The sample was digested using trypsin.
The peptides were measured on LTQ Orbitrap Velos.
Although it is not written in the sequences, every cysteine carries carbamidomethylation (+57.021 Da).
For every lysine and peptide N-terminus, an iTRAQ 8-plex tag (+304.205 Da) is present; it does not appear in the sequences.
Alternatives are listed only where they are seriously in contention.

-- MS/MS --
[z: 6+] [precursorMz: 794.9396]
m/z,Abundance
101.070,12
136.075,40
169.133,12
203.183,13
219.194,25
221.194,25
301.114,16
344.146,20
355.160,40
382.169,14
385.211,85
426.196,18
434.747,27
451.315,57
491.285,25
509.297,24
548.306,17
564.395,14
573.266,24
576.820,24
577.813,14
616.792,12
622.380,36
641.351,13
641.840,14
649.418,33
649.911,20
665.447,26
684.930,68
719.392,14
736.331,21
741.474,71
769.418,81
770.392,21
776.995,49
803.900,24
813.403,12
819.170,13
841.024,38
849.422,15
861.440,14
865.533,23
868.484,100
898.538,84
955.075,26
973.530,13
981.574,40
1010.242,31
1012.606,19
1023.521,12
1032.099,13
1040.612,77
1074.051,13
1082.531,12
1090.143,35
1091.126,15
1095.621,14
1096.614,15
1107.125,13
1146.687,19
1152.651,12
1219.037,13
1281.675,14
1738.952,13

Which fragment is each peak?
451.315 [y1 +K]; 564.395 [y2 +L]; 665.447 [y3 +T]; 865.533 [y5 +AE]; 649.418 [y6^2+ +K]; 684.930 [y7^2+ +A]; 741.474 [y8^2+ +I]; 776.995 [y9^2+ +A]; 841.024 [y10^2+ +Q]; 898.538 [y11^2+ +D]; 955.075 [y12^2+ +I]; 1040.612 [y14^2+ +GN]; 1090.143 [y15^2+ +V]; 1146.687 [y16^2+ +L]; 509.297 [b2 +GF]; 622.380 [b3 +L]; 769.418 [b4 +M[Oxidation]]; 868.484 [b5 +V]; 981.574 [b6 +L]; 1095.621 [b7 +N]; 1152.651 [b8 +G]; 1281.675 [b9 +E]; 1032.099 [y14-NH3^2+]; 491.285 [b2-H2O]; 301.114 [int NGE]; 344.146 [int LDD]; 355.160 [int PEQ]; 426.196 [int PEQA]; 573.266 [int PEQAF]; 736.331 [int PEQAFY]; 101.070 [imm. Q]; 136.075 [imm. Y]

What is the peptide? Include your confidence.
#1 GFLM[Oxidation]VLNGELDDLPEQAFYLVGNIDQAIAKAETLK: very high

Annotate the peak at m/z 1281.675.
m/z: 1281.675 | Ion: b9 | Description: the first 9 residues (GFLMVLNGE), charge 1+

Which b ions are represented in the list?
b2, b3, b4, b5, b6, b7, b8 and b9.